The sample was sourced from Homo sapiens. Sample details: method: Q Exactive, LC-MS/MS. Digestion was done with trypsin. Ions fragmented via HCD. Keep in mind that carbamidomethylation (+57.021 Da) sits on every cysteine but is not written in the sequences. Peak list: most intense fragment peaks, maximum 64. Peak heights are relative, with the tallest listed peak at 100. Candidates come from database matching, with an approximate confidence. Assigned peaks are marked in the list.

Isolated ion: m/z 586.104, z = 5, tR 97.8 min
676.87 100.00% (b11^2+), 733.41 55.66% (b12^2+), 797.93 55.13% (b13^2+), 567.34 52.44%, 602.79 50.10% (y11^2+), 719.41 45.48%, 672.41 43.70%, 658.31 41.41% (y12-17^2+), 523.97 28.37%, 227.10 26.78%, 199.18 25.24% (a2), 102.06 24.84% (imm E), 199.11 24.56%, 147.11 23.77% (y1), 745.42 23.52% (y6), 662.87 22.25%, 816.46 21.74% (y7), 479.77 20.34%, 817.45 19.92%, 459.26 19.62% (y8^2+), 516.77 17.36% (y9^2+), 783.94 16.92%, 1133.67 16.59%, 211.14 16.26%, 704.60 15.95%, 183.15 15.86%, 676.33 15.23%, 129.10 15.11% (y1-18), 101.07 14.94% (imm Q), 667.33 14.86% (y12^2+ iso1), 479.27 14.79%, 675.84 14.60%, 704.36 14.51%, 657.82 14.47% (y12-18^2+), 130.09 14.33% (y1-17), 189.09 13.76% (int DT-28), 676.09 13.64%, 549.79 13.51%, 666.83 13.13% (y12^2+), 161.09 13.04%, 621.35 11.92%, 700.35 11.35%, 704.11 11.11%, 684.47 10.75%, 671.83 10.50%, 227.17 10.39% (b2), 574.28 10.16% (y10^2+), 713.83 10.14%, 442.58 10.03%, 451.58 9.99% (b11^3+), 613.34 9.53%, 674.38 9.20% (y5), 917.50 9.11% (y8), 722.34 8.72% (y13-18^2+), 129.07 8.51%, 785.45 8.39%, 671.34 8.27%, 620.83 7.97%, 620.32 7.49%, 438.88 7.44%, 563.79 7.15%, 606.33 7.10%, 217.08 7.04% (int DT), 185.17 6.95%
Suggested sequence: LLEEERRLQGQLEQGDDTAAERLEK 99%
Formula: C121H204N38O46; Protein: ATP-binding cassette sub-family F member 1 (ABCF1, Q8NE71); Protein positions: 390-414; Species: Homo sapiens; Precursor neutral mass: 2925.484 Da; Stretches of unproven order: E3-Q11, E21-E24